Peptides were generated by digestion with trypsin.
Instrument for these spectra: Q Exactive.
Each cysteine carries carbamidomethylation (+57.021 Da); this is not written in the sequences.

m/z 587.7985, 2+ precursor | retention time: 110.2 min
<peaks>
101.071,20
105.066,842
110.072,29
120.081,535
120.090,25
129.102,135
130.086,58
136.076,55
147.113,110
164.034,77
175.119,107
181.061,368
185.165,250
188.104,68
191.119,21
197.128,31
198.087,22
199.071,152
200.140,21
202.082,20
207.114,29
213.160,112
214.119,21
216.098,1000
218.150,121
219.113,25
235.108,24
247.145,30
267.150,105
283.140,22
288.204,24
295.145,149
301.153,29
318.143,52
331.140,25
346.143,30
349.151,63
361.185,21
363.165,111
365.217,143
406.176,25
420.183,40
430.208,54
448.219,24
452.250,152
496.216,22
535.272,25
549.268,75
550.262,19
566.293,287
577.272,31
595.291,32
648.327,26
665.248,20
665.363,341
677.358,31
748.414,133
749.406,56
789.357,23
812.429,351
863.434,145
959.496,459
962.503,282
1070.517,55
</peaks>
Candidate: SQFFVNSFAK (0.99)
PTMs: none; Formula: C56H79N13O15; Theoretical neutral mass: 1173.5819 Da; Error: +0.5 ppm; Backbone bonds with an ion: 8 of 9
Marked peaks:
- 101.071: imm. Q
- 120.081: imm. F
- 129.102: y1-H2O
- 130.086: y1-NH3
- 147.113: y1
- 188.104: a2
- 191.119: FA-CO internal
- 198.087: b2-H2O
- 199.071: b2-NH3
- 200.140: y2-H2O
- 202.082: NS internal
- 207.114: SF-CO internal
- 214.119: VN internal
- 216.098: b2
- 218.150: y2
- 219.113: FA internal
- 235.108: SF internal
- 247.145: FV internal
- 267.150: FF-CO internal
- 283.140: VNS-H2O internal
- 295.145: FF internal
- 301.153: VNS internal
- 331.140: NSF-H2O internal
- 346.143: b3-NH3
- 349.151: NSF internal
- 361.185: FVN internal
- 363.165: b3
- 365.217: y3
- 448.219: FVNS internal
- 452.250: y4
- 535.272: y9-H2O²⁺
- 549.268: y5-NH3
- 566.293: y5
- 665.363: y6
- 812.429: y7
- 959.496: y8